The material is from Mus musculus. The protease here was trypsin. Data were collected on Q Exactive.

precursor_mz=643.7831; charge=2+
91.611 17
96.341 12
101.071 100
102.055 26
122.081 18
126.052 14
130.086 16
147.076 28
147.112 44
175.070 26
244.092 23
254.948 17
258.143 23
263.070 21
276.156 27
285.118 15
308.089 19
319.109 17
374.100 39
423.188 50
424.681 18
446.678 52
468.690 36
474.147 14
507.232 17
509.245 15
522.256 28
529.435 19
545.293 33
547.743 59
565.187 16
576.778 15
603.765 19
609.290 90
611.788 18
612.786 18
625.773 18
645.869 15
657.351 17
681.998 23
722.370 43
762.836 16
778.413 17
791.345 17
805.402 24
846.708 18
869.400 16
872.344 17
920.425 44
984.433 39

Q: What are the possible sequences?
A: SSQDM(+15.99)LSVM(+15.99)EK [99%]

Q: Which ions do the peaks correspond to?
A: 101.071 -> imm. Q | 102.055 -> imm. E | 130.086 -> y1-NH3 | 147.076 -> a2 | 147.112 -> y1 | 175.070 -> b2 | 258.143 -> y2-H2O | 276.156 -> y2 | 285.118 -> b3-H2O | 423.188 -> y3 | 522.256 -> y4 | 545.293 -> y5-CH4SO | 547.743 -> y9-H2O(2+) | 565.187 -> b5 | 609.290 -> y5 | 722.370 -> y6 | 869.400 -> y7 | 984.433 -> y8

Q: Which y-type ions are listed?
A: y1, y2, y3, y4, y5, y6, y7 and y8.

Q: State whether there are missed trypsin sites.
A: Count: 0.